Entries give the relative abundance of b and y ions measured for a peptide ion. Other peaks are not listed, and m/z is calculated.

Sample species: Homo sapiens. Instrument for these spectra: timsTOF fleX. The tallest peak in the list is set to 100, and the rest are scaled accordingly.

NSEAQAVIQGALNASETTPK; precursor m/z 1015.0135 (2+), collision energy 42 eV
> 530.221/100 "b5"
> 601.258/96 "b6"
> 813.410/50 "b8"
> 847.416/57 "y8"
> 941.469/77 "b9"
> 960.500/55 "y9"
> 998.490/59 "b10"
> 1031.537/43 "y10"
> 1088.558/77 "y11"
> 1216.617/77 "y12"

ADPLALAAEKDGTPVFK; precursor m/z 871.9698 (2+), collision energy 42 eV
> 852.446/69 "b9"
> 891.493/24 "y8"
> 1020.536/100 "y9"
> 1091.573/56 "y10"
> 1162.610/37 "y11"

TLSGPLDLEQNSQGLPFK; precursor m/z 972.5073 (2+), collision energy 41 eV
> 797.440/88 "b8"
> 890.473/83 "y8"
> 926.483/96 "b9"
> 1018.532/100 "y9"
> 1147.574/46 "y10"
> 1168.584/23 "b11"

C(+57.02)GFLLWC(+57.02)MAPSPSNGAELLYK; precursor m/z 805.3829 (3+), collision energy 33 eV
> 638.333/56 "y12^2"
> 907.488/65 "y8"
> 912.426/88 "y16^2"
> 937.406/91 "b7"
> 968.968/100 "y17^2"
> 994.520/55 "y9"
> 1068.446/95 "b8"
> 1091.573/48 "y10"
> 1139.484/82 "b9"
> 1178.605/67 "y11"

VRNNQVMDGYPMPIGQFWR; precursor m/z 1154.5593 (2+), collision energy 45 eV
> 636.325/50 "y4"
> 693.347/60 "y5"
> 957.457/100 "b8"
> 1014.479/62 "b9"
> 1131.577/82 "y9"

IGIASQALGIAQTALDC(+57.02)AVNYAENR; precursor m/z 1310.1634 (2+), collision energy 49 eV
> 865.416/20 "y7"
> 936.453/47 "y8"
> 995.588/18 "b11"
> 1096.484/100 "y9"
> 1123.647/44 "b12"
> 1224.695/47 "b13"

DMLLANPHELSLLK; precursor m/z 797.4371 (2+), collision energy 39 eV
> 936.551/80 "y8"
> 1021.477/27 "b9"
> 1050.594/100 "y9"
> 1121.631/71 "y10"
> 1134.561/50 "b10"

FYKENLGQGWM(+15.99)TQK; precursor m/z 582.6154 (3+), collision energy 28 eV
> 800.367/30 "b13^2"
> 852.425/49 "b7"
> 894.414/100 "y7"
> 951.435/59 "y8"
> 980.484/34 "b8"
> 1037.505/77 "b9"
> 1064.519/57 "y9"

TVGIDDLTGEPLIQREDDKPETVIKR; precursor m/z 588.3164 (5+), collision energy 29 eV
> 743.405/55 "y12^2"
> 807.434/16 "y13^2"
> 842.509/29 "y7"
> 863.976/39 "y14^2"
> 869.455/46 "b16^2"
> 872.436/11 "b9"
> 920.518/100 "y15^2"
> 969.044/61 "y16^2"
> 970.604/53 "y8"
> 1033.566/61 "y17^2"
> 1062.076/38 "y18^2"
> 1085.631/33 "y9"
> 1112.600/79 "y19^2"

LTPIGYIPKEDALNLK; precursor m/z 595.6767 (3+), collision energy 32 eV
> 514.293/73 "y9^2"
> 763.417/52 "b14^2"
> 785.946/26 "y14^2"
> 802.430/42 "y7"
> 836.469/41 "y15^2"
> 930.525/33 "y8"
> 1027.578/100 "y9"

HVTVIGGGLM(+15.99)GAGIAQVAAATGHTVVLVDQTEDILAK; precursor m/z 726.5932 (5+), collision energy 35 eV
> 860.464/35 "b19^2"
> 869.473/32 "y16^2"
> 917.494/38 "y8"
> 981.519/51 "b10"
> 1026.552/100 "y20^2"
> 1032.521/76 "y9"
> 1166.599/100 "b13"